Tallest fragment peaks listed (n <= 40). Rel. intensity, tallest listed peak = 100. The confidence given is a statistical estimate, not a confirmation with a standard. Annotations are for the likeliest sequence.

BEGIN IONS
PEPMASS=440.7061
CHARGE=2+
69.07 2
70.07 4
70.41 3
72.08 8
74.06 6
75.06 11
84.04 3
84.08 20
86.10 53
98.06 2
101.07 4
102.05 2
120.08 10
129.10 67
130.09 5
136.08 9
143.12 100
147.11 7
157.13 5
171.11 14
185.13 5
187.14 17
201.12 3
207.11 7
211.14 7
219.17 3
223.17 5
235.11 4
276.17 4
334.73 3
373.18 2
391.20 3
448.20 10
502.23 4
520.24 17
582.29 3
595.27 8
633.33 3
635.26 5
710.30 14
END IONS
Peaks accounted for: {"448.20": "y4+", "595.27": "y5+ +F", "710.30": "y6+ +D", "171.11": "b2+ +GI", "143.12": "a2+", "276.17": "internal FK", "391.20": "internal DFK", "520.24": "internal DFKE", "84.04": "Imm-E-H2O", "84.08": "Imm-K-NH3", "86.10": "Imm-L/I", "102.05": "Imm-E", "120.08": "Imm-F"}
Likeliest peptide: GIDFKEDG (confidence 0.60); alternatively something else (confidence 0.40)
Measured neutral mass: 879.398 Da

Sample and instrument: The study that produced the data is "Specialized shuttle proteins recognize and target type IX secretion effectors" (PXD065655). The analysed material came from Flavobacterium johnsoniae. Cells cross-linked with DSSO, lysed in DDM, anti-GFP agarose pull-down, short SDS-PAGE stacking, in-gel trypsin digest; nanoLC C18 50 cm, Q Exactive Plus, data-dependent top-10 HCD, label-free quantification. Experimental condition: strain: CJ1827 (streptomycin-resistant derivative of ATCC 17061); material: cell lysate; medium: Casitone Yeast Extract (CYE); extract: anti-GFP co-immunoprecipitation after DSSO cross-linking. Protease used: trypsin. The instrument was Q Exactive Plus. Where isotope peaks gave a fragment's charge, it was converted to its singly charged m/z.